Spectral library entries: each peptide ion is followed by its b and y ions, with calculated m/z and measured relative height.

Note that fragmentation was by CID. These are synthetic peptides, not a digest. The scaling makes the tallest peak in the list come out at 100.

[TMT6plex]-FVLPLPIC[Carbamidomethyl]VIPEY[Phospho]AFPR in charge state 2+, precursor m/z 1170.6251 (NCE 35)
- (377.2386,23) (b1)
- (419.2401,1) (y3)
- (476.3070,49) (b2)
- (490.2773,2) (y4)
- (589.3911,82) (b3)
- (686.4438,10) (b4)
- (733.3069,9) (y5)
- (771.3647,14) (y12(2+))
- (799.5280,64) (b5)
- (862.3495,2) (y6)
- (876.4332,3) (y14(2+))
- (896.5807,2) (b6)
- (932.9752,5) (y15(2+))
- (959.4023,100) (y7)
- (982.5094,5) (y16(2+))
- (1009.6647,20) (b7)
- (1072.4863,26) (y8)
- (1268.7638,22) (b9)
- (1331.5853,14) (y10)
- (1381.8479,60) (b10)
- (1444.6694,10) (y11)
- (1478.9006,1) (b11)
- (1541.7222,83) (y12)
- (1607.9432,5) (b12)
- (1654.8063,18) (y13)
- (1751.8590,87) (y14)
- (1850.9729,1) (b13)
- (1864.9431,18) (y15)
- (1922.0100,2) (b14)
- (1964.0115,7) (y16)

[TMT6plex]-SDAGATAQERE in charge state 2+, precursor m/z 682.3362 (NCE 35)
- (304.1616,15) (y2)
- (317.2022,8) (b1)
- (431.2067,2) (y8(2+))
- (432.2292,100) (b2)
- (433.2041,42) (y3)
- (503.2663,14) (b3)
- (560.2878,12) (b4)
- (561.2627,14) (y4)
- (631.3249,20) (b5)
- (632.2998,27) (y5)
- (732.3726,14) (b6)
- (733.3475,19) (y6)
- (803.4097,15) (b7)
- (804.3846,25) (y7)
- (861.4061,17) (y8)
- (931.4683,10) (b8)
- (932.4432,73) (y9)
- (1047.4701,7) (y10)
- (1060.5109,12) (b9)

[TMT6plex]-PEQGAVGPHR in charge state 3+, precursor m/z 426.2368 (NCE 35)
- (156.5926,4) (y2(2+))
- (175.1190,15) (y1)
- (205.1190,9) (y3(2+))
- (233.6297,21) (y4(2+))
- (283.1639,26) (y5(2+))
- (312.1779,10) (y2)
- (318.6824,6) (y6(2+))
- (327.2230,3) (b1)
- (347.1932,9) (y7(2+))
- (409.2306,67) (y3)
- (411.2225,43) (y8(2+))
- (456.2656,17) (b2)
- (466.2521,100) (y4)
- (475.7438,8) (y9(2+))
- (551.7958,16) (b9(2+))
- (565.3205,51) (y5)
- (584.3242,8) (b3)
- (636.3576,4) (y6)
- (641.3456,43) (b4)
- (693.3791,12) (y7)
- (712.3827,60) (b5)
- (811.4511,8) (b6)
- (868.4726,3) (b7)

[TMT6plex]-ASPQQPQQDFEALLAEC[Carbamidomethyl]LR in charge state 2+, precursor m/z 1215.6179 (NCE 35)
- (388.2393,13) (b2)
- (448.2337,11) (y3)
- (577.2762,7) (y4)
- (613.3507,16) (b4)
- (648.3134,18) (y5)
- (741.4092,61) (b5)
- (761.3975,19) (y6)
- (796.8905,2) (y13(2+))
- (838.4620,2) (b6)
- (845.4169,6) (y14(2+))
- (874.4815,12) (y7)
- (909.4462,6) (y15(2+))
- (945.5186,36) (y8)
- (966.5206,8) (b7)
- (1022.0018,10) (y17(2+))
- (1065.5178,8) (y18(2+))
- (1074.5612,12) (y9)
- (1094.5792,13) (b8)
- (1221.6296,39) (y10)
- (1336.6566,19) (y11)
- (1356.6746,5) (b10)
- (1464.7151,9) (y12)
- (1485.7172,16) (b11)
- (1556.7543,8) (b12)
- (1592.7737,3) (y13)
- (1669.8383,14) (b13)
- (1689.8265,100) (y14)
- (1782.9224,12) (b14)
- (1817.8850,6) (y15)
- (1853.9595,5) (b15)
- (1945.9436,1) (y16)
- (1983.0021,5) (b16)